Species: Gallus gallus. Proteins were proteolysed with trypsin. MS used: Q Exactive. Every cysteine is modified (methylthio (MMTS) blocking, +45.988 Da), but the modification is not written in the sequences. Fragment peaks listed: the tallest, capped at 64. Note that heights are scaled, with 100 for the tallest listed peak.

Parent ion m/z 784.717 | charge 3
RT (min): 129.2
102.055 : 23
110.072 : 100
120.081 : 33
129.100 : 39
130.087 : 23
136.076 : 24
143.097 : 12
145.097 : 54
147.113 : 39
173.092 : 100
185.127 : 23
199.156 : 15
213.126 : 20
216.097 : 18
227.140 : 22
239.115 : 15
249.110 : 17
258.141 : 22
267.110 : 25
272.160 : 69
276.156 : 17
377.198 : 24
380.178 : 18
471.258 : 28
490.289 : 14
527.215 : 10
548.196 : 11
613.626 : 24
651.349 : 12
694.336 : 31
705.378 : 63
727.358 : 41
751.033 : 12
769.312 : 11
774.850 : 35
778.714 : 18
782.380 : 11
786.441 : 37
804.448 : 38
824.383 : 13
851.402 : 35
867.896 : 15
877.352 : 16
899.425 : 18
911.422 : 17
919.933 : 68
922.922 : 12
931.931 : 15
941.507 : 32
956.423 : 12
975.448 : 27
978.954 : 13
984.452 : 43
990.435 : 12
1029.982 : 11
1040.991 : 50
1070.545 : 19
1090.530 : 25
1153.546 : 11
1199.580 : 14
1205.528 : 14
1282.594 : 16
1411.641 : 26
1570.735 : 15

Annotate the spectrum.
y_1 +K 147.113, y_2 +E 276.156, y_3 +T 377.198, y_4 +L 490.289, y_6 +SQ 705.378, y_7 +V 804.448, y_8 +H 941.507, y_8++ 471.258, y_9 +E 1070.545, y_10 +E 1199.580, y_13 +EEL 1570.735, y_14++ +M 851.402, y_15++ +H 919.933, y_16++ +E 984.452, y_17++ +L 1040.991, y_17+++ 694.336, y_18++ +V 1090.530, y_18+++ 727.358, y_19+++ +A 751.033, b_2 +TA 173.092, b_3 +V 272.160, b_6 +LEH 651.349, b_7 +M 782.380, b_8 +E 911.422, b_10 +EL 1153.546, b_11 +E 1282.594, b_12 +E 1411.641, b_13++ +H 774.850, b_14++ +V 824.383, b_15++ +S 867.896, b_16++ +Q 931.931, y_1-NH3 130.087, y_2-H2O 258.141, y_7-H2O 786.441, y_16-H2O++ 975.448, b_16-H2O++ 922.922, b_18-H2O++ 1029.982, a_2 145.097, precursor-H2O+++ 778.714, internal SQ 216.097, internal EH-CO 239.115, internal EH 267.110, imm. E 102.055, imm. H 110.072

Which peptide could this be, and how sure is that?
TAVLEHMEELEEHVSQLTEK, confident